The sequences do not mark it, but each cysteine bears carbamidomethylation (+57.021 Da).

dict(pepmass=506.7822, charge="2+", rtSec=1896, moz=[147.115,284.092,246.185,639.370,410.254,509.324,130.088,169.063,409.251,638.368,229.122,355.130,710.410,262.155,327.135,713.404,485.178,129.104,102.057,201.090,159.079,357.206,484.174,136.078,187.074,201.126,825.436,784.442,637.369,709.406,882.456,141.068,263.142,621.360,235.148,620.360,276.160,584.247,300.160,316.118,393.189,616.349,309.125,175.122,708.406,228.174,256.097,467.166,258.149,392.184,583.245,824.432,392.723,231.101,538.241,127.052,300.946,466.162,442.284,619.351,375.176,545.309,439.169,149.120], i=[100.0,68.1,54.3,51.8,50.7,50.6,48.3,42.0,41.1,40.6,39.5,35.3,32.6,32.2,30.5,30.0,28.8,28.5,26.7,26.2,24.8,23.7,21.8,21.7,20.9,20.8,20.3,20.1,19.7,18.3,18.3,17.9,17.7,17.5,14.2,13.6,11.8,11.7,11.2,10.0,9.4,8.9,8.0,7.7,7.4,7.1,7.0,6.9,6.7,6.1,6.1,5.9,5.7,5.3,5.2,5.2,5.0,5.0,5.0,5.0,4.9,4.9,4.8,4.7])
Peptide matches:
- VEAPAEIQR	0.90
PTMs: none
Intensity explained: 15%
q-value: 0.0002
Precursor neutral mass: 1011.550 Da
Residues whose order the peaks leave open: V1-E2, E6-Q8
Marked peaks: 175.122: y1, 545.309: y4, 616.349: y5, 713.404: y6, 357.206: y6^2, 784.442: y7, 392.723: y7^2, 229.122: b2, 300.160: b3, 201.126: a2, 102.057: imm(E)

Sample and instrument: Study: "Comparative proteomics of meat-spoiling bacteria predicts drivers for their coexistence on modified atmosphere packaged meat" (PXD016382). Recorded for this sample: material: bacterial cells; medium: meat simulation medium; time: exponential growth phase. Proteolysis was carried out with trypsin. Run on Q Exactive HF-X, fragmented with HCD.